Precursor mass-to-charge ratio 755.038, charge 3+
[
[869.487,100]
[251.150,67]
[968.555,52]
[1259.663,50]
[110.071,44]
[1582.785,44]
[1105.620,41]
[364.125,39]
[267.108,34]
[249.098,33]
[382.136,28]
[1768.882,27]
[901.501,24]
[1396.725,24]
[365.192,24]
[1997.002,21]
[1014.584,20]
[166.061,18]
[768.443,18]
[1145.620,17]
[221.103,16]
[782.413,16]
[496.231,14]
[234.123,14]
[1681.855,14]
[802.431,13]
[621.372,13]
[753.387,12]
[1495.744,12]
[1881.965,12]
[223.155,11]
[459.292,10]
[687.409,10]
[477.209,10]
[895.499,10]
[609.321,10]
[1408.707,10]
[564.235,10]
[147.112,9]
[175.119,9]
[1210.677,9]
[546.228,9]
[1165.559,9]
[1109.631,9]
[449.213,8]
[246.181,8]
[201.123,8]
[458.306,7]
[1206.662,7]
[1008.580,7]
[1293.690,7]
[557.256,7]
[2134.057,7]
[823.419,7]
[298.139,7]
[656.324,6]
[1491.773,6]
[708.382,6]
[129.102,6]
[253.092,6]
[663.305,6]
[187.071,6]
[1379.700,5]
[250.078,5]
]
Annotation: y1 at 175.119; y4 at 458.306; y5 at 621.372; y6 at 768.443; y7 at 869.487; y8 at 968.555; y9 at 1105.620; y10 at 1206.662; y11 at 1293.690; y13 at 1495.744; y14 at 1582.785; y15 at 1681.855; y16 at 1768.882; y17 at 1881.965; y18 at 1997.002; y19 at 2134.057; b2 at 267.108; b3 at 382.136; b2-H2O at 249.098; b3-H2O at 364.125; b4-H2O at 477.209; b5-H2O at 564.235; b6-H2O at 663.305; int LS at 201.123; int HD at 253.092; imm(H) at 110.071
Best match: EHDLSVSSDSTHVTFYGLLR
Assignment confidence: very high
Molecular formula: C99H151N27O34; Theoretical neutral mass: 2262.0917 Da; Share of listed intensity explained: 54%; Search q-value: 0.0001

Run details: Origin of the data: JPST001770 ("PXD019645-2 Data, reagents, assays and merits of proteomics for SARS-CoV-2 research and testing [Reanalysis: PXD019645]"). Proteolytic enzyme: trypsin. The instrument used was Orbitrap Fusion Lumos.